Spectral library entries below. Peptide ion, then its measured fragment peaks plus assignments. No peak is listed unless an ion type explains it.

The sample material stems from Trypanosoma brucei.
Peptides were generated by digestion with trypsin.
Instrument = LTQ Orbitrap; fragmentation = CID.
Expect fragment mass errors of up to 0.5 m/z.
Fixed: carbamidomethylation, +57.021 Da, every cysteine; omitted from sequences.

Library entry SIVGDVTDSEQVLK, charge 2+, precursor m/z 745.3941
```text
444.1,17.3 a5
454.2,16.5 b5-H2O
553.3,13.2 b6-H2O
571.3,17.2 b6
636.4,24.4 y12-H2O++
645.3,95.4 y12++
672.2,14.8 b7
736.4,16.5 p-H2O++
818.4,72.0 y7
819.4,10.5 y7 M+1
874.3,19.1 b9
919.4,100.0 y8
920.5,22.8 y8 M+1
1133.5,13.2 y10
1190.6,75.9 y11
1191.7,16.7 y11 M+1
1289.3,19.1 y12
1343.4,33.5 b13
```
Assignment confidence: 99%